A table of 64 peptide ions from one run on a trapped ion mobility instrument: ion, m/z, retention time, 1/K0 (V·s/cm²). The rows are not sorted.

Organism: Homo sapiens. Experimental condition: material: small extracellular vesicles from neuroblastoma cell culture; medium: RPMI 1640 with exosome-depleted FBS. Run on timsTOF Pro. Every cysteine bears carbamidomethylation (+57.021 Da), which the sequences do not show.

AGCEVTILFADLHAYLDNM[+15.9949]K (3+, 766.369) RT 55.0 min; 1/K0 = 1.011
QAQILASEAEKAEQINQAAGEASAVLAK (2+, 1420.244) RT 41.4 min; 1/K0 = 1.392
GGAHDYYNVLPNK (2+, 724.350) RT 20.7 min; 1/K0 = 1.004
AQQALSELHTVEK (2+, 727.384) RT 18.2 min; 1/K0 = 1.014
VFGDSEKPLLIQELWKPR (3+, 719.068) RT 42.4 min; 1/K0 = 0.995
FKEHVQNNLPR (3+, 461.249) RT 11.2 min; 1/K0 = 0.800
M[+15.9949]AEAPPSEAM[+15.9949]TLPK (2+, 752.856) RT 18.2 min; 1/K0 = 1.003
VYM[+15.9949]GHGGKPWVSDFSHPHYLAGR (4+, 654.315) RT 22.7 min; 1/K0 = 0.931
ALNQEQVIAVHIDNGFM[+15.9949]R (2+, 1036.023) RT 33.8 min; 1/K0 = 1.204
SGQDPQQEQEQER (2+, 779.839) RT 9.0 min; 1/K0 = 0.969
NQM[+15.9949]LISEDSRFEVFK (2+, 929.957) RT 33.2 min; 1/K0 = 1.144
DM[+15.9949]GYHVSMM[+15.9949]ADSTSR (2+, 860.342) RT 15.5 min; 1/K0 = 1.072
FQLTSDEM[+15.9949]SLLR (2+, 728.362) RT 35.9 min; 1/K0 = 1.005
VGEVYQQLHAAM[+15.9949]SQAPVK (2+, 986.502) RT 24.8 min; 1/K0 = 1.222
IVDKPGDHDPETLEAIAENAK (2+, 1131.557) RT 27.2 min; 1/K0 = 1.238
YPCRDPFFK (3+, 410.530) RT 22.4 min; 1/K0 = 0.724
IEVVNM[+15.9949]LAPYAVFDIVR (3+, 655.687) RT 55.6 min; 1/K0 = 0.930
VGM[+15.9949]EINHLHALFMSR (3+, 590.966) RT 29.7 min; 1/K0 = 0.876
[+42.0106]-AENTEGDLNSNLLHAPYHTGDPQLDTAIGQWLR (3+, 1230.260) RT 51.8 min; 1/K0 = 1.106
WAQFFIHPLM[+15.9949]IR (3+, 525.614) RT 44.2 min; 1/K0 = 0.856
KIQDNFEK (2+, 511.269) RT 10.6 min; 1/K0 = 0.854
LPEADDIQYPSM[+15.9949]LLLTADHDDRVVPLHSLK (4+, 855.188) RT 43.3 min; 1/K0 = 1.060
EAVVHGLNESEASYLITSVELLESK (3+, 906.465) RT 53.9 min; 1/K0 = 1.154
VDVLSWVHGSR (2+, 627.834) RT 34.1 min; 1/K0 = 0.957
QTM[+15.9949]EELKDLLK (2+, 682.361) RT 26.5 min; 1/K0 = 1.012
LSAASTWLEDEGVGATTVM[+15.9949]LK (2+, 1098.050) RT 43.3 min; 1/K0 = 1.246
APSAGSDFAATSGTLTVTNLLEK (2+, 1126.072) RT 45.4 min; 1/K0 = 1.321
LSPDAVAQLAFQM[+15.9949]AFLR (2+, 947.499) RT 55.4 min; 1/K0 = 1.144
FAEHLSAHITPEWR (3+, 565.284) RT 26.8 min; 1/K0 = 0.865
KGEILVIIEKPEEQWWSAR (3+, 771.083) RT 42.4 min; 1/K0 = 0.920
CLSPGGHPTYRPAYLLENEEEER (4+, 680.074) RT 27.0 min; 1/K0 = 0.968
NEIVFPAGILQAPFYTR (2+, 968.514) RT 54.9 min; 1/K0 = 1.157
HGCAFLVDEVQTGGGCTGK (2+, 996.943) RT 25.6 min; 1/K0 = 1.148
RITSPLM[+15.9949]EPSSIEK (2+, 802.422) RT 21.7 min; 1/K0 = 1.040
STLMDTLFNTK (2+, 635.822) RT 43.2 min; 1/K0 = 0.936
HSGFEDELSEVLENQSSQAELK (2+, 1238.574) RT 42.6 min; 1/K0 = 1.258
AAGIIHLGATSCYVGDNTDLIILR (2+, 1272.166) RT 45.6 min; 1/K0 = 1.298
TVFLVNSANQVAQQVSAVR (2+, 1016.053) RT 42.3 min; 1/K0 = 1.276
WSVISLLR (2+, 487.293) RT 47.9 min; 1/K0 = 0.842
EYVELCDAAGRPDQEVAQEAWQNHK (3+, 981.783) RT 29.8 min; 1/K0 = 1.081
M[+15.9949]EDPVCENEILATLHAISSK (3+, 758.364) RT 47.8 min; 1/K0 = 0.994
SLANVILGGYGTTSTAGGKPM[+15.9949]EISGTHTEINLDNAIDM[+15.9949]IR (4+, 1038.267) RT 45.9 min; 1/K0 = 1.222
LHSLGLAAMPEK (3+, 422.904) RT 22.7 min; 1/K0 = 0.799
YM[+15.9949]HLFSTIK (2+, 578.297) RT 20.6 min; 1/K0 = 0.905
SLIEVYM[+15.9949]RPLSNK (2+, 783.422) RT 27.2 min; 1/K0 = 1.064
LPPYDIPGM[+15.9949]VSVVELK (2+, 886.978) RT 43.6 min; 1/K0 = 1.108
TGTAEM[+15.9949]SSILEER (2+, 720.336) RT 19.6 min; 1/K0 = 0.983
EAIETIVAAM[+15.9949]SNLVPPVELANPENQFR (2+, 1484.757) RT 52.6 min; 1/K0 = 1.401
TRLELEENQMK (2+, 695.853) RT 17.0 min; 1/K0 = 0.980
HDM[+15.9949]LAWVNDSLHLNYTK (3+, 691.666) RT 34.9 min; 1/K0 = 0.961
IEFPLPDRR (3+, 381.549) RT 27.4 min; 1/K0 = 0.733
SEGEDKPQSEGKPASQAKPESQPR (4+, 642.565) RT 7.6 min; 1/K0 = 0.908
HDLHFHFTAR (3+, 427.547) RT 15.6 min; 1/K0 = 0.780
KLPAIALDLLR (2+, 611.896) RT 42.6 min; 1/K0 = 0.962
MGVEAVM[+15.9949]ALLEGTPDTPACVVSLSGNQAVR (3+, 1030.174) RT 53.5 min; 1/K0 = 1.065
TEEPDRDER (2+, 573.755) RT 8.6 min; 1/K0 = 0.860
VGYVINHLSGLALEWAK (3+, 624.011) RT 45.8 min; 1/K0 = 0.910
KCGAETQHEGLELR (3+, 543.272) RT 11.3 min; 1/K0 = 0.854
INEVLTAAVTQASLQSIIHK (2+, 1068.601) RT 44.7 min; 1/K0 = 1.361
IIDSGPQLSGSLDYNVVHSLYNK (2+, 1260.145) RT 41.1 min; 1/K0 = 1.391
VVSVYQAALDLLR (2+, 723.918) RT 56.2 min; 1/K0 = 1.037
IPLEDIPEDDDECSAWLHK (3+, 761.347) RT 37.0 min; 1/K0 = 0.938
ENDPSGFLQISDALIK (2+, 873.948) RT 49.7 min; 1/K0 = 1.106
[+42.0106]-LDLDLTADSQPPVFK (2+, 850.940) RT 49.7 min; 1/K0 = 1.083